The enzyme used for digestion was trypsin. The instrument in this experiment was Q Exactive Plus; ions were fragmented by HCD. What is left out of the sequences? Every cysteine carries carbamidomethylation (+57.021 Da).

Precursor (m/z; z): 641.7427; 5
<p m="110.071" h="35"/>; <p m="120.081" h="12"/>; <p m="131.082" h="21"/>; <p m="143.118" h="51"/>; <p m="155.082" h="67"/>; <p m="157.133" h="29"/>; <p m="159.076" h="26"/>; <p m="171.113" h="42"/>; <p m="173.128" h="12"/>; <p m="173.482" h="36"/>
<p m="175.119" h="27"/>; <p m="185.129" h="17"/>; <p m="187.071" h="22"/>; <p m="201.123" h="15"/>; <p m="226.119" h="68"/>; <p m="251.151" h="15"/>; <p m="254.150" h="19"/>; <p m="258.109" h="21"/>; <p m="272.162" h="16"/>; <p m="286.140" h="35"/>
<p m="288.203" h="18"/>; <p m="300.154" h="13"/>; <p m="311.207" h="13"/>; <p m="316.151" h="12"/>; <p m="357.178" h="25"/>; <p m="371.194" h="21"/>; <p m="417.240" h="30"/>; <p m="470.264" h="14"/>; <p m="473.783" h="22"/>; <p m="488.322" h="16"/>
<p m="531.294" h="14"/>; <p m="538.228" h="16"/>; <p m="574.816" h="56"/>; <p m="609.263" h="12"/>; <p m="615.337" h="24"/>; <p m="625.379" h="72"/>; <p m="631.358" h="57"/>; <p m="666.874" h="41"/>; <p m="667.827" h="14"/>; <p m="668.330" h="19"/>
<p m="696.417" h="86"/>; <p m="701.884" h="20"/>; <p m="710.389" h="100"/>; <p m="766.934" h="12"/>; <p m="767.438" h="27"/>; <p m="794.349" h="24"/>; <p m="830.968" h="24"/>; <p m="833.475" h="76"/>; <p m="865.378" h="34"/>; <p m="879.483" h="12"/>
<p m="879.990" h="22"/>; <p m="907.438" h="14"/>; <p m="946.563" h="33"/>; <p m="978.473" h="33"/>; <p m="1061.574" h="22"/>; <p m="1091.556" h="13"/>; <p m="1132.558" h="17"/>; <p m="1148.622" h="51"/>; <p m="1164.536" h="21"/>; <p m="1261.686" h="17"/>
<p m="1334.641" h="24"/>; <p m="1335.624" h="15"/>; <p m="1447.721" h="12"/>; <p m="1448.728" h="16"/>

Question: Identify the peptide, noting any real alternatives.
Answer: VADALANAAGHLDDLPGALSALSDLHAHK[+72.0211]LR (0.90)

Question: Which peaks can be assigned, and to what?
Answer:
110.07  imm(H)
131.08  internal SA-CO
143.12  a2
155.08  internal PG
157.13  internal AL-CO
159.08  internal SA
171.11  b2
173.13  internal LS-CO
175.12  y1
185.13  internal AL
187.07  internal AD
201.12  internal LS
226.12  internal PGA
251.15  internal HL
254.15  internal ALS-H2O
258.11  internal ADA
272.16  internal ALS
286.14  b3
288.20  y2
300.15  internal DAL
316.15  internal LSD
357.18  b4
371.19  internal ADAL
417.24  y6++
470.26  b5
473.78  y7++
488.32  y3
531.29  y8++
574.82  y9++
625.38  y4
631.36  y10++
666.87  y11++
667.83  b14++
668.33  b14++ iso1
696.42  y5
701.88  y12-NH3++
710.39  y12++
766.93  y13++
830.97  y15++
833.48  y6
879.48  y16++
879.99  y16++ iso1
946.56  y7
1061.57  y8
1148.62  y9
1261.69  y10
1334.64  b14
1447.72  b15
1448.73  b15 iso1

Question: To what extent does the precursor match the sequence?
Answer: The calculated m/z comes out at 641.7410, for an error of +2.6 ppm.

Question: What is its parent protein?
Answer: Alpha globin 1 (Hba-a1, Q91VB8), residues 63 to 93 (not unique: other genes encoding it, 5).